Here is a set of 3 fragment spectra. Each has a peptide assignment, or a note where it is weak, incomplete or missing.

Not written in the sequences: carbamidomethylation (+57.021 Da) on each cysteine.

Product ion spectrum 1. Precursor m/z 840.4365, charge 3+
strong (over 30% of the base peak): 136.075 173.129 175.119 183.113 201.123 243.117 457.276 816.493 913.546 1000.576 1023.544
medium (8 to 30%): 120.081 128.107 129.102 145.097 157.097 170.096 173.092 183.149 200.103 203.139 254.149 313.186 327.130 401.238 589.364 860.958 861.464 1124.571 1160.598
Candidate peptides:
1. VTASDPLDALGSEGALSPGGLTSLLR + a sodium ion in place of a proton (+21.982 Da) (site open) (0.40)
2. something unlisted (0.60)
Interpreted peaks:
* 913.546 = y9
* 1023.544 = y21²⁺
* 457.276 = y9²⁺
* 183.113 = b2-H2O
* 173.129 = a2
* 201.123 = b2
* 816.493 = y8
* 1000.576 = y10
* 175.119 = y1
* 254.149 = b3-H2O
* 861.464 = y18²⁺ isotope
* 173.092 = int TA
* 1124.571 = y23²⁺
* 589.364 = y5
* 860.958 = y18²⁺
* 145.097 = int TA-CO

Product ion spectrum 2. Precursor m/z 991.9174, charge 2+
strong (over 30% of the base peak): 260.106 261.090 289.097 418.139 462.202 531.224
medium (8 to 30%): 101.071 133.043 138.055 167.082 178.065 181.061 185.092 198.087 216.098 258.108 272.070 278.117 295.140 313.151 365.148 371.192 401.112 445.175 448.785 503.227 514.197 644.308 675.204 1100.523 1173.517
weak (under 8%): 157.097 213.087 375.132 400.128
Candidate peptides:
1. CQEILSVDCSTNNPSQM (0.90)
Modifications: only the fixed ones; Molecular formula: C77H127N23O32S3; Protein's organism: Equus caballus
Interpreted peaks:
* 418.139 = b3
* 289.097 = b2
* 462.202 = y4
* 531.224 = b4
* 260.106 = y2-H2O
* 261.090 = y2-NH3
* 216.098 = int TN
* 295.140 = int PSQ-H2O
* 313.151 = int PSQ
* 278.117 = y2
* 133.043 = a1
* 272.070 = b2-NH3
* 185.092 = int PS
* 101.071 = imm(Q)
* 401.112 = b3-NH3
* 445.175 = y4-NH3
* 503.227 = a4
* 167.082 = int PS-H2O
* 365.148 = y3
* 258.108 = int QE
* 371.192 = int QEI
* 198.087 = int TN-H2O
* 644.308 = b5
* 514.197 = b4-NH3
* 157.097 = int PS-CO
* 375.132 = int VDC
* 400.128 = b3-H2O

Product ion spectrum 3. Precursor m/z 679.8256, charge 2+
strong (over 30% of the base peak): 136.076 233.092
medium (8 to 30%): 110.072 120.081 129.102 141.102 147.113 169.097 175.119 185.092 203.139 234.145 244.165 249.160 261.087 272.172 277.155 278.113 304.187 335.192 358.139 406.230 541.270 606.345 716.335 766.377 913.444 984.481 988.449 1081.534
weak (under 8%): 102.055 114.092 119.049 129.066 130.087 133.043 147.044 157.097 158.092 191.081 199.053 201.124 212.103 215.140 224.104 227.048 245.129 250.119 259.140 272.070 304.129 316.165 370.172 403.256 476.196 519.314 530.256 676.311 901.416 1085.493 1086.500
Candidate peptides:
1. YNPAFCSLATSK (0.99)
Modifications: only the fixed ones; Molecular formula: C60H91N15O19S; Protein's organism: Equus caballus
Interpreted peaks:
* 136.076 = imm(Y)
* 169.097 = int PA
* 141.102 = int PA-CO
* 913.444 = y8
* 278.113 = b2
* 1081.534 = y10
* 129.102 = y1-H2O
* 766.377 = y7
* 120.081 = imm(F)
* 261.087 = b2-NH3
* 984.481 = y9
* 147.113 = y1
* 606.345 = y6
* 541.270 = y10²⁺
* 406.230 = y4
* 234.145 = y2
* 335.192 = y3
* 358.139 = b3-NH3
* 250.119 = a2
* 316.165 = int PAF
* 201.124 = int SL
* 130.087 = y1-NH3
* 212.103 = int NP
* 519.314 = y5
* 476.196 = int PAFC
* 676.311 = int PAFCSL
* 133.043 = imm(C(cam))

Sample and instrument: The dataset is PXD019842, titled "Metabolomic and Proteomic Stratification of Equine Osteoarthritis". The sample originates from Equus caballus. The enzyme used for digestion was trypsin. Instrument of acquisition: Q Exactive.